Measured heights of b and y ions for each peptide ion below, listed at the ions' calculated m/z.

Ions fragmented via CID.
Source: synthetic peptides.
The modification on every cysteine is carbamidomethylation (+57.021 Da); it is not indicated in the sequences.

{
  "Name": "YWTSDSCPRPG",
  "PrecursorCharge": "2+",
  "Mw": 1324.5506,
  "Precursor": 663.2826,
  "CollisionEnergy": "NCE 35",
  "mass_to_charge": [329.193, 350.150, 426.246, 438.187, 451.198, 488.711, 538.230, 577.240, 581.751, 586.277, 625.767, 653.257, 673.309, 740.289, 788.336, 875.368, 900.319, 976.415, 1153.473],
  "h": [3, 42, 38, 2, 10, 4, 6, 18, 11, 27, 23, 24, 21, 9, 13, 30, 16, 100, 16],
  "assignment": ["y3", "b2", "y4", "y8 2+", "b3", "y9 2+", "b4", "b9 2+", "y10 2+", "y5", "b10 2+", "b5", "y6", "b6", "y7", "y8", "b7", "y9", "b9"]
}

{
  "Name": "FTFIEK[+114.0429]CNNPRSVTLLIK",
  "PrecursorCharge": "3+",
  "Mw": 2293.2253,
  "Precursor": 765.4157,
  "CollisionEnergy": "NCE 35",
  "mass_to_charge": [249.123, 260.197, 343.744, 373.281, 396.192, 486.365, 509.276, 513.837, 570.859, 577.769, 587.413, 627.880, 638.318, 683.316, 686.481, 707.895, 773.513, 828.964, 854.417, 880.456, 893.486, 904.941, 929.614, 950.028, 961.483, 1018.025, 1023.562, 1026.667, 1040.487, 1074.086, 1074.567, 1154.530, 1268.573],
  "h": [3, 1, 1, 2, 4, 2, 4, 22, 12, 2, 4, 10, 4, 100, 5, 43, 1, 68, 2, 6, 69, 3, 2, 39, 8, 14, 63, 2, 3, 4, 9, 2, 4],
  "assignment": ["b2", "y2", "y6 2+", "y3", "b3", "y4", "b4", "y9 2+", "y10 2+", "b8 2+", "y5", "y11 2+", "b5", "b10 2+", "y6", "y12 2+", "y7", "y13 2+", "b13 2+", "b6", "y14 2+", "b14 2+", "y8", "y15 2+", "b15 2+", "b16 2+", "y16 2+", "y9", "b7", "y17 2+", "b17 2+", "b8", "b9"]
}

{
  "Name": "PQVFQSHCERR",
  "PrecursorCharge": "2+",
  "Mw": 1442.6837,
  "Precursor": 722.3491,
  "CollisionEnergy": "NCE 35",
  "mass_to_charge": [226.119, 325.187, 331.220, 460.263, 472.255, 486.725, 492.721, 557.243, 560.259, 600.314, 609.793, 620.293, 635.293, 673.823, 687.346, 757.352, 824.405, 844.384, 972.443, 984.436, 1113.478, 1119.511, 1218.580, 1269.579],
  "h": [23, 25, 42, 6, 10, 6, 3, 5, 26, 17, 23, 12, 24, 30, 12, 10, 12, 10, 5, 15, 100, 3, 2, 69],
  "assignment": ["b2", "b3", "y2", "y3", "b4", "y7 2+", "b8 2+", "b9 2+", "y8 2+", "b5", "y9 2+", "y4", "b10 2+", "y10 2+", "b6", "y5", "b7", "y6", "y7", "b8", "b9", "y8", "y9", "b10"]
}

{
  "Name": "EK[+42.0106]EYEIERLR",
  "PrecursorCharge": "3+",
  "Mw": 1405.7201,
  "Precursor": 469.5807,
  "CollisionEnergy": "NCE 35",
  "mass_to_charge": [222.656, 287.177, 300.155, 343.719, 408.240, 444.304, 489.772, 554.293],
  "h": [1, 3, 2, 17, 25, 3, 90, 100],
  "assignment": ["y3 2+", "y4 2+", "b2", "y5 2+", "y6 2+", "y3", "y7 2+", "y8 2+"]
}

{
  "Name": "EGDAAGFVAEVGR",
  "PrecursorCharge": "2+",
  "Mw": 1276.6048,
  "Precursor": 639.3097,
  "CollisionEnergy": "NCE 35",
  "mass_to_charge": [232.140, 302.098, 331.209, 373.135, 444.173, 453.246, 460.251, 488.764, 501.194, 531.289, 546.278, 574.788, 630.357, 648.262, 747.331, 777.425, 818.368, 834.447, 905.484, 947.411, 976.521, 1046.479, 1091.548, 1103.500],
  "h": [10, 4, 15, 4, 16, 1, 27, 2, 5, 59, 2, 2, 62, 7, 17, 26, 9, 100, 30, 6, 7, 10, 1, 4],
  "assignment": ["y2", "b3", "y3", "b4", "b5", "y9 2+", "y4", "y10 2+", "b6", "y5", "y11 2+", "y12 2+", "y6", "b7", "b8", "y7", "b9", "y8", "y9", "b10", "y10", "b11", "y11", "b12"]
}

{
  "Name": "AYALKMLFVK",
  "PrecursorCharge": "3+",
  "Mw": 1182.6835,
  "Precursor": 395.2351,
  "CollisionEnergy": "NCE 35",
  "mass_to_charge": [235.108, 306.145, 319.191, 383.238, 439.780, 475.299, 556.830],
  "h": [9, 1, 1, 4, 6, 100, 7],
  "assignment": ["b2", "b3", "y5 2+", "y6 2+", "y7 2+", "y8 2+", "y9 2+"]
}

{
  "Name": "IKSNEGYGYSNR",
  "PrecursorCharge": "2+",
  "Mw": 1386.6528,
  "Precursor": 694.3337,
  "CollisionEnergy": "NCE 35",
  "mass_to_charge": [242.186, 289.162, 329.218, 376.194, 443.261, 539.257, 572.304, 573.744, 596.279, 629.325, 637.792, 759.342, 792.389, 816.363, 849.410, 945.406, 1012.473, 1059.449, 1146.481, 1213.548],
  "h": [9, 1, 3, 9, 1, 6, 9, 4, 30, 9, 58, 11, 8, 55, 2, 13, 5, 20, 100, 2],
  "assignment": ["b2", "y2", "b3", "y3", "b4", "y4", "b5", "y10 2+", "y5", "b6", "y11 2+", "y6", "b7", "y7", "b8", "y8", "b9", "y9", "y10", "b11"]
}

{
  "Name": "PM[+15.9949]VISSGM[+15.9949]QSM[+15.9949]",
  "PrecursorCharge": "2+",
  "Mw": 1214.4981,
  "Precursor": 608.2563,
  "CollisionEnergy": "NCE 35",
  "mass_to_charge": [245.095, 253.085, 344.164, 381.144, 457.248, 528.179, 544.280, 585.201, 631.312, 672.233, 688.333, 759.265, 835.369, 872.349, 963.427, 971.417, 1050.459],
  "h": [5, 6, 15, 8, 100, 5, 40, 25, 11, 25, 3, 95, 11, 12, 12, 3, 23],
  "assignment": ["b2", "y2", "b3", "y3", "b4", "y4", "b5", "y5", "b6", "y6", "b7", "y7", "b8", "y8", "b9", "y9", "b10"]
}

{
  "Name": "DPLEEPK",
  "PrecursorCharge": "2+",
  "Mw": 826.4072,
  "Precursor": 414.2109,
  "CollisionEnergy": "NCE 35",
  "mass_to_charge": [147.113, 213.087, 244.166, 308.171, 326.171, 356.697, 373.208, 455.214, 502.251, 584.256, 615.335, 681.309],
  "h": [3, 37, 39, 24, 23, 39, 15, 15, 51, 34, 100, 4],
  "assignment": ["y1", "b2", "y2", "y5 2+", "b3", "y6 2+", "y3", "b4", "y4", "b5", "y5", "b6"]
}

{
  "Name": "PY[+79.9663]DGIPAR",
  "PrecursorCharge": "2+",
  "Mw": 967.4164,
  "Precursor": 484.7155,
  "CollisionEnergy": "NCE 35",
  "mass_to_charge": [175.119, 246.156, 341.090, 343.209, 436.189, 456.293, 513.314, 626.222, 628.341, 723.275, 794.312, 871.371],
  "h": [15, 2, 33, 100, 2, 46, 72, 45, 59, 2, 5, 22],
  "assignment": ["y1", "y2", "b2", "y3", "y7 2+", "y4", "y5", "b5", "y6", "b6", "b7", "y7"]
}

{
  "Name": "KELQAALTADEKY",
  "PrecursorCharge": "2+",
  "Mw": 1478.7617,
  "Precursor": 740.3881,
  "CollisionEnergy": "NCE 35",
  "mass_to_charge": [258.145, 310.176, 371.229, 439.219, 455.729, 463.769, 491.248, 499.287, 521.282, 554.246, 555.277, 570.325, 585.804, 611.819, 625.283, 641.362, 649.851, 676.341, 726.330, 754.446, 839.415, 855.493, 910.452, 926.531, 981.489, 1041.557, 1109.547, 1170.600, 1222.631, 1298.695, 1351.674],
  "h": [6, 15, 8, 27, 2, 8, 1, 8, 3, 9, 4, 13, 3, 3, 22, 32, 26, 4, 33, 35, 26, 23, 25, 20, 29, 100, 11, 80, 19, 4, 24],
  "assignment": ["b2", "y2", "b3", "y3", "y8 2+", "b9 2+", "y9 2+", "b4", "b10 2+", "y4", "y10 2+", "b5", "b11 2+", "y11 2+", "y5", "b6", "b12 2+", "y12 2+", "y6", "b7", "y7", "b8", "y8", "b9", "y9", "b10", "y10", "b11", "y11", "b12", "y12"]
}

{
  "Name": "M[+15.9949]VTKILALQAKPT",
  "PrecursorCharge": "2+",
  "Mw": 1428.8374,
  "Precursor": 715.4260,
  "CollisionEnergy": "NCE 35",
  "mass_to_charge": [217.118, 247.111, 329.200, 345.213, 348.159, 387.233, 416.250, 443.775, 476.254, 477.803, 507.804, 541.850, 543.323, 544.309, 589.338, 592.374, 607.370, 641.908, 655.897, 657.393, 702.422, 728.430, 773.459, 841.514, 886.543, 954.598, 1014.602, 1082.693, 1085.639, 1183.741, 1213.734],
  "h": [26, 6, 1, 10, 7, 2, 8, 6, 7, 2, 18, 1, 16, 17, 18, 10, 8, 3, 24, 16, 26, 14, 25, 26, 55, 21, 46, 6, 100, 9, 89],
  "assignment": ["y2", "b2", "y6 2+", "y3", "b3", "b7 2+", "y4", "b8 2+", "b4", "y9 2+", "b9 2+", "y10 2+", "b10 2+", "y5", "b5", "y11 2+", "b11 2+", "y12 2+", "b12 2+", "y6", "b6", "y7", "b7", "y8", "b8", "y9", "b9", "y10", "b10", "y11", "b11"]
}

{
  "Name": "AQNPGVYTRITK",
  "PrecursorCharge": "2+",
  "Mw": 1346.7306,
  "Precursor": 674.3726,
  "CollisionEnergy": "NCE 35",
  "mass_to_charge": [200.103, 248.160, 314.146, 361.245, 391.232, 411.199, 468.220, 469.277, 494.254, 517.346, 550.796, 567.289, 574.825, 601.320, 618.393, 638.854, 730.352, 781.457, 831.400, 880.525, 937.547, 987.501, 1034.599, 1100.585, 1148.642, 1201.632],
  "h": [11, 5, 16, 3, 2, 1, 2, 2, 3, 33, 5, 10, 83, 7, 14, 5, 2, 44, 2, 8, 11, 5, 100, 12, 24, 12],
  "assignment": ["b2", "y2", "b3", "y3", "y6 2+", "b4", "b5", "y8 2+", "b9 2+", "y4", "b10 2+", "b6", "y10 2+", "b11 2+", "y5", "y11 2+", "b7", "y6", "b8", "y7", "y8", "b9", "y9", "b10", "y10", "b11"]
}

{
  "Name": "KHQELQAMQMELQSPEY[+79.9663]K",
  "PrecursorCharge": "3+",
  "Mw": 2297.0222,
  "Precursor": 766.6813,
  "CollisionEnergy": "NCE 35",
  "mass_to_charge": [260.096, 266.161, 308.623, 390.142, 394.220, 418.225, 472.710, 483.745, 519.185, 523.262, 547.774, 602.751, 613.294, 616.238, 636.346, 666.781, 677.816, 703.270, 732.301, 734.358, 798.387, 831.328, 831.849, 835.442, 841.903, 888.391, 890.429, 944.412, 952.912, 954.951, 966.483, 1016.941, 1073.455, 1076.466, 1085.471, 1094.541, 1204.496, 1225.582, 1354.624],
  "h": [1, 2, 1, 11, 1, 4, 3, 10, 3, 2, 17, 6, 26, 47, 5, 4, 36, 84, 6, 53, 100, 2, 4, 8, 26, 2, 1, 25, 1, 4, 9, 2, 11, 11, 2, 5, 10, 3, 2],
  "assignment": ["y3 2+", "b2", "y4 2+", "y2", "b3", "b7 2+", "y7 2+", "b8 2+", "y3", "b4", "b9 2+", "y9 2+", "b10 2+", "y4", "b5", "y10 2+", "b11 2+", "y5", "y11 2+", "b12 2+", "b13 2+", "y6", "y13 2+", "b7", "b14 2+", "y14 2+", "b15 2+", "y7", "y15 2+", "b16 2+", "b8", "y16 2+", "y8", "b17 2+", "y17 2+", "b9", "y9", "b10", "b11"]
}